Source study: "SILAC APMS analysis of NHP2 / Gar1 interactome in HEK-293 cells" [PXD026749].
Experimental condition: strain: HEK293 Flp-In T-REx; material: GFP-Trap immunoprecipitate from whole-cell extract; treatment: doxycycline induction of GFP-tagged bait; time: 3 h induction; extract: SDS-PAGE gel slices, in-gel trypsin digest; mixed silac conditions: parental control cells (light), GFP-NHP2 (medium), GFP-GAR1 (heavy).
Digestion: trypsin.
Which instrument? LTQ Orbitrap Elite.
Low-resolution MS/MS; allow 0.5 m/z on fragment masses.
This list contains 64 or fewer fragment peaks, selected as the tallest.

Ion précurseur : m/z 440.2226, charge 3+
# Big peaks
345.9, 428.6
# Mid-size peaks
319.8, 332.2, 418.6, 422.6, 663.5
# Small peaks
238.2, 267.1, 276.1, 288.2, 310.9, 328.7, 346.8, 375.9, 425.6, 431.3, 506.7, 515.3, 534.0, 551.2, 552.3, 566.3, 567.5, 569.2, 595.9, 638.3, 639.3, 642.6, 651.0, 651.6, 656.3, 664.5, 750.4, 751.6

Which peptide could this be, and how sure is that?
QSHSESPSLQSK[Label:2H(4)] (99%)

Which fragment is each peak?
{"332.2": "y6^2", "319.8": "b6-H2O^2", "663.5": "y6", "431.3": "y8-H2O^2", "375.9": "y7^2", "566.3": "y5", "656.3": "b6", "328.7": "b6^2", "639.3": "b6-NH3", "750.4": "y7", "638.3": "b6-H2O", "664.5": "y6+i", "551.2": "b5-H2O", "751.6": "y7+i"}

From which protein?
Serine/arginine repetitive matrix protein 2 (SRRM2, Q9UQ35), residues 1078 to 1089.

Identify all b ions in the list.
b6.

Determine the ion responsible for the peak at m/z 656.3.
The peak at m/z 656.3 belongs to b6, i.e. the first 6 residues (QSHSES), charge 1+.